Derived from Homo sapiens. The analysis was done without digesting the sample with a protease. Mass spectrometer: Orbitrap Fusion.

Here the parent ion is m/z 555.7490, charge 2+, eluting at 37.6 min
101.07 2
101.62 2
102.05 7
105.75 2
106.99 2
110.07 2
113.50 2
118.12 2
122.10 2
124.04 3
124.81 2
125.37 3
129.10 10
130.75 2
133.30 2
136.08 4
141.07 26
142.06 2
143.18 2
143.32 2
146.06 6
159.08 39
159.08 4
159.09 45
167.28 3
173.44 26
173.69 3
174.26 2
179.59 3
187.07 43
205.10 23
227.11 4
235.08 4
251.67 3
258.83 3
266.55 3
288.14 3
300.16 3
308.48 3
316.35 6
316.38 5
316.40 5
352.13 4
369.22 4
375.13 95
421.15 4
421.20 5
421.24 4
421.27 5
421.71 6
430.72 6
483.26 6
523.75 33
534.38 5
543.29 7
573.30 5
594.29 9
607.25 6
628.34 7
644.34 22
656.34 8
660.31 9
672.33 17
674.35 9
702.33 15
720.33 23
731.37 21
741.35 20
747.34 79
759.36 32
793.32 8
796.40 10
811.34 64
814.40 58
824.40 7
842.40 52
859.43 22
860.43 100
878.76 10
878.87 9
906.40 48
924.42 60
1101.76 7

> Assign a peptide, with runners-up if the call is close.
{"GELSRESM[Oxidation]W": "very high"}

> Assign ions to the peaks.
* 205.10 = y1
* 352.13 = y2
* 811.34 = y6
* 924.42 = y7
* 187.07 = b2
* 300.16 = b3
* 543.29 = b5
* 672.33 = b6
* 759.36 = b7
* 906.40 = b8
* 288.14 = y2-CH4SO
* 421.15 = y3-H2O
* 660.31 = y5-CH4SO
* 747.34 = y6-CH4SO
* 860.43 = y7-CH4SO
* 741.35 = b7-H2O
* 842.40 = b8-CH4SO
* 159.08 = a2
* 644.34 = a6
* 731.37 = a7
* 523.75 = precursor-CH4SO(2+)
* 102.05 = imm E
* 159.09 = imm W

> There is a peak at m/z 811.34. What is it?
m/z 811.34 = y6; the last 6 residues (SRESMW), charge 1+.